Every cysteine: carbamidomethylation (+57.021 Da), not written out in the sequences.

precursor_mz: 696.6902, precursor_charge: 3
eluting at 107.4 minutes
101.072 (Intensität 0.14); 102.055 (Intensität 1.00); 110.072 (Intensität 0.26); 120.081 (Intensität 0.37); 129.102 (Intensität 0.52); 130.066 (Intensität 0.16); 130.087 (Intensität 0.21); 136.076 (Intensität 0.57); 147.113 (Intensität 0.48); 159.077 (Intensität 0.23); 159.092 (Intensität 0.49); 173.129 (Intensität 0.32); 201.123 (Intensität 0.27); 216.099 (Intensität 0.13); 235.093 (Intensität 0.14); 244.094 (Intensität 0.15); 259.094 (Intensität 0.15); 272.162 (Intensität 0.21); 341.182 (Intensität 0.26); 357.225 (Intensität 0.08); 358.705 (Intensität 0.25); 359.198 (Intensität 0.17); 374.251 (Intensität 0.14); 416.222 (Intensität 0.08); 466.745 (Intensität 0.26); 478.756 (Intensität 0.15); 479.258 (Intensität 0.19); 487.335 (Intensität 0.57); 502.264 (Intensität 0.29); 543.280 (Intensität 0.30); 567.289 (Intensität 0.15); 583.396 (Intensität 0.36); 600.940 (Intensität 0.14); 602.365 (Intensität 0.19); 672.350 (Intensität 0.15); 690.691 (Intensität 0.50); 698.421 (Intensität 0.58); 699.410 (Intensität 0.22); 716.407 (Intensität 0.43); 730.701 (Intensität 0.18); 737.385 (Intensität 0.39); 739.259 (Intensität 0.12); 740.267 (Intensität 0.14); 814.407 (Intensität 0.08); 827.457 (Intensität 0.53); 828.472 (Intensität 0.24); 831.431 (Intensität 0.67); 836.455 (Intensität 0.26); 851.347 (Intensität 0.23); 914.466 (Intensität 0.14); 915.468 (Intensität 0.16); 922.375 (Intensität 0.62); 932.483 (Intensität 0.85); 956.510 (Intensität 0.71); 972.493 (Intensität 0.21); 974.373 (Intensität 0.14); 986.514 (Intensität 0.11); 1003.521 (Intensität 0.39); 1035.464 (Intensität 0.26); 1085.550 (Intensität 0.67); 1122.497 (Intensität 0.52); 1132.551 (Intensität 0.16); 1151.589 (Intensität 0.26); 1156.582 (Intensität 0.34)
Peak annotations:
immonium E: 102.055
y8: 932.483
b8: 956.510
b9: 1085.550
y7: 831.431
b6: 698.421
y4: 487.335
b7: 827.457
y1-H2O: 129.102
prec-H2O+++: 690.691
y1: 147.113
y6: 716.407
y9: 1003.521
b5: 583.396
b10: 1156.582
a2: 173.129
b9++: 543.280
y9++: 502.264
b2: 201.123
y8++: 466.745
y6++: 358.705
y1-NH3: 130.087
y5: 602.365
y8-NH3: 915.468
y10: 1132.551
int EE: 259.094
b8++: 478.756
y8-H2O: 914.466
y3: 374.251
y7++: 416.222
b3: 357.225
y7-NH3: 814.407
Putative IDs:
1. SLRLLDEEEATDNDLRAK, 99%
Modified residues: none; Chemical formula: C86H146N26O34; Theoretical neutral mass: 2087.0495 Da; Backbone bonds with an ion: 14 of 17; Species: Homo sapiens

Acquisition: The specimen is from Homo sapiens. Sample conditions: method: Q Exactive, LC-MS/MS. The data were collected using HCD fragmentation.